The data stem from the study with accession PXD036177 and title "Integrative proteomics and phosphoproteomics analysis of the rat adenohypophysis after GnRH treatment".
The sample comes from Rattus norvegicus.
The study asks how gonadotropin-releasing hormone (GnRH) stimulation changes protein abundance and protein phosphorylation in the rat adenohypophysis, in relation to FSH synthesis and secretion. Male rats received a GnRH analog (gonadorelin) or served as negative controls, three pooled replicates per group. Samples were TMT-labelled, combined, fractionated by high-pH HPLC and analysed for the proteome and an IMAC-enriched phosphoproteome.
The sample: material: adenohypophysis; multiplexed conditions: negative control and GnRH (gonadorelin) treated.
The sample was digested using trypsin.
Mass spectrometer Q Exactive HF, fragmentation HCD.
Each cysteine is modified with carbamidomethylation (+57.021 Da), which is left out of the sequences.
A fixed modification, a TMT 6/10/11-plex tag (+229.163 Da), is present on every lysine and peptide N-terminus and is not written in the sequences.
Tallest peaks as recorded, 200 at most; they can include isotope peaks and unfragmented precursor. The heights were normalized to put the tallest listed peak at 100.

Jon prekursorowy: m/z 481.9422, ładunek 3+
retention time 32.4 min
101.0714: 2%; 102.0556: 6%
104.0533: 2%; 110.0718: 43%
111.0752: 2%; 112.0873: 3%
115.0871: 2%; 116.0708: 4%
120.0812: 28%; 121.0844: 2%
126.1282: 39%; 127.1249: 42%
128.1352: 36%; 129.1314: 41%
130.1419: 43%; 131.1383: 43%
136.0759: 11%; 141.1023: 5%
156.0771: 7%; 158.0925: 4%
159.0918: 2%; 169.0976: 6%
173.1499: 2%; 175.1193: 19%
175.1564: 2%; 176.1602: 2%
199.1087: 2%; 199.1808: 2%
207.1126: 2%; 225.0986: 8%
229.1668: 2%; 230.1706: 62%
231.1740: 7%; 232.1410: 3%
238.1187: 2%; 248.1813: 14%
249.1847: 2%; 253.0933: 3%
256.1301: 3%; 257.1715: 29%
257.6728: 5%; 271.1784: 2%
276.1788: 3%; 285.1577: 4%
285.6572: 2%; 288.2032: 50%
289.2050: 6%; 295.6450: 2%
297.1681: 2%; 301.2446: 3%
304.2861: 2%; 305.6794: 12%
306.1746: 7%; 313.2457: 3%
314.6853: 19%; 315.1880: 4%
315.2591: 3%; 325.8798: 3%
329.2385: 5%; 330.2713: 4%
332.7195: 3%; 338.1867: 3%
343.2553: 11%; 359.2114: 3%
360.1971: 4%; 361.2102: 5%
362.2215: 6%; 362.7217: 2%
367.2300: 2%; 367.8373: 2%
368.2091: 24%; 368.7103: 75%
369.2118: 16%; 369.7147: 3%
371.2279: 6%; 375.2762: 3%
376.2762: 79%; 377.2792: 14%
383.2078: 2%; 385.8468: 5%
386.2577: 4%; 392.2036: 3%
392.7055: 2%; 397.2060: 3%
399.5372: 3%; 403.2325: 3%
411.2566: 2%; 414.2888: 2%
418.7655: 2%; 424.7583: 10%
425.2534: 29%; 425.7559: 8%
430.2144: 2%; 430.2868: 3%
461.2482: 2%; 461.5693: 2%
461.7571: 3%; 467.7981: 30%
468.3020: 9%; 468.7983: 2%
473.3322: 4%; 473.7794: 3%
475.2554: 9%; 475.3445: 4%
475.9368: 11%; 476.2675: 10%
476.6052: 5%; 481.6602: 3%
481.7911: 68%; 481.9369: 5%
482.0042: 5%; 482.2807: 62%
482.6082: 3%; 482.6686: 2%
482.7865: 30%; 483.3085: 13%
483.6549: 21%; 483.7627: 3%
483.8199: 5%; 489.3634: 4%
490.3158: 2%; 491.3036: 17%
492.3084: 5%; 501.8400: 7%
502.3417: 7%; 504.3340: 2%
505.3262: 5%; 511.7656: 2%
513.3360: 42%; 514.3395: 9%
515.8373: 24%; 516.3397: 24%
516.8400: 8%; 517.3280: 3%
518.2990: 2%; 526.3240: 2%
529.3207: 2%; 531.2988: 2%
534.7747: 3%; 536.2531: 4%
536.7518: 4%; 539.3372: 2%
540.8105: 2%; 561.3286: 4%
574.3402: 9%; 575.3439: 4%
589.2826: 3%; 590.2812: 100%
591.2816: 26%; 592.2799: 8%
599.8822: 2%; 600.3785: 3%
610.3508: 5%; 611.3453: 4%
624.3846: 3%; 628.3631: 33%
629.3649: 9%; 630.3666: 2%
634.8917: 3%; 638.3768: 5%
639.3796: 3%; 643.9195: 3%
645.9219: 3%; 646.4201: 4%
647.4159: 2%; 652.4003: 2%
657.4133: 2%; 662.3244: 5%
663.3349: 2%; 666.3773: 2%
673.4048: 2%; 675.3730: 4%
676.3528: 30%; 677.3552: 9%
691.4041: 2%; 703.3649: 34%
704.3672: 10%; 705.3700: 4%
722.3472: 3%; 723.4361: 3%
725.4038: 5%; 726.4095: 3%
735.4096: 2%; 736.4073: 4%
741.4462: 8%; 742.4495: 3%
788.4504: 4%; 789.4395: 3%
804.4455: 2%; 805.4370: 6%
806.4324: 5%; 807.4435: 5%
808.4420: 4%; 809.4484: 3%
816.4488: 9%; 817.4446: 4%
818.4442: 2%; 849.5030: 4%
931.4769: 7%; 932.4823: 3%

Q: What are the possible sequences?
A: MNDILN(+0.98)HK
Certainty: 99%

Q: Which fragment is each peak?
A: immonium M 104.0533, immonium H 110.0718, immonium H iso1 111.0752, tag reporter 126.1282, tag reporter 127.1249, tag reporter 128.1352, tag reporter 129.1314, tag reporter 130.1419, tag reporter 131.1383, intact tag 230.1706, intact tag iso1 231.1740, y2(2+) 257.1715, y2(2+) iso1 257.6728, y3-NH3(2+) 306.1746, y3(2+) 314.6853, y3(2+) iso1 315.1880, b1 361.2102, y4(2+) 371.2279, y1 376.2762, y1 iso1 377.2792, b2 475.2554, p-H2O(3+) 475.9368, p-H2O(3+) iso1 476.2675, p-H2O(3+) iso2 476.6052, p(3+) 481.9369, y2 513.3360, y2 iso1 514.3395, b7(2+) 534.7747, b3 590.2812, b3 iso1 591.2816, b3 iso2 592.2799, y3-H2O 610.3508, y3 628.3631, y3 iso1 629.3649, y3 iso2 630.3666, a4 675.3730, b4 703.3649, b4 iso1 704.3672, b4 iso2 705.3700, y4-H2O 723.4361, y4 741.4462, y4 iso1 742.4495, a5 788.4504, b5 816.4488, b6 931.4769, b6 iso1 932.4823

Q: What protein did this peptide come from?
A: Bleomycin hydrolase (Blmh, P70645), residues 177 to 184.